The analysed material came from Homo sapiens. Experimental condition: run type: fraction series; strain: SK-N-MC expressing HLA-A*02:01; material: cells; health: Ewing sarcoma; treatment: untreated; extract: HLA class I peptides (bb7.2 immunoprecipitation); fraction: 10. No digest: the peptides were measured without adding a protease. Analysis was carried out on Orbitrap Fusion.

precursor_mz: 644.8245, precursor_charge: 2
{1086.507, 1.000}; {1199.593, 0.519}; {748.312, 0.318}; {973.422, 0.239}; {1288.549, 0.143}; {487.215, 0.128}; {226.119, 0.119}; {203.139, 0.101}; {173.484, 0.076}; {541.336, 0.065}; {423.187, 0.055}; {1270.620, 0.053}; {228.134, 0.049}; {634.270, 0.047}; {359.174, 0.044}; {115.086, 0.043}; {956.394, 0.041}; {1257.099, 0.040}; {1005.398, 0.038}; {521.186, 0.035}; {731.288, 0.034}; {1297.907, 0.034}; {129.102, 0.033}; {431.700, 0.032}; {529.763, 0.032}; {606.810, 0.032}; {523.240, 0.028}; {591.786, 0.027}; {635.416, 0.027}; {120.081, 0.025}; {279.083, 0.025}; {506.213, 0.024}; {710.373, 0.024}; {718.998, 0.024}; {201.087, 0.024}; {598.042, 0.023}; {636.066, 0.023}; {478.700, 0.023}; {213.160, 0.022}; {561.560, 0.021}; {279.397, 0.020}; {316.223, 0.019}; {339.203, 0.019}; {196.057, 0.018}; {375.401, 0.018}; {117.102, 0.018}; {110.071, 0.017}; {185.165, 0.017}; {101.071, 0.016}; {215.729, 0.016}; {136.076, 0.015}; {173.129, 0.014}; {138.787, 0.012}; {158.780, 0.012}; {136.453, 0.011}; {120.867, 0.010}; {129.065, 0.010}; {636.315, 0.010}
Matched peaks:
| m/z | ion |
|---|---|
| 1086.507 | b9 |
| 1199.593 | b10 |
| 748.312 | b6 |
| 973.422 | b8 |
| 226.119 | int. PQ |
| 203.139 | y2 |
| 541.336 | y5 |
| 228.134 | b2 |
| 634.270 | b5 |
| 359.174 | b3 |
| 956.394 | b8-NH3 |
| 521.186 | int. MM(ox)QN |
| 731.288 | b6-NH3 |
| 279.083 | int. MM(ox) |
| 506.213 | b4 |
| 316.223 | y3 |
| 339.203 | int. PQI |
| 101.071 | imm. Q |
| 636.315 | prec-NH3(2+) |
Candidates, best first:
* VQMM(ox)QNPQILA [95%]
Mods: oxidation on M4 | Molecular formula: C54H93N15O17S2 | Calculated mass: 1287.6315 Da | Error: +2.3 ppm | Backbone bonds with an ion: 8 of 10 | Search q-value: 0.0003 | Measured neutral mass: 1287.634 Da | Residues whose order the peaks leave open: V1-Q2, P7-Q8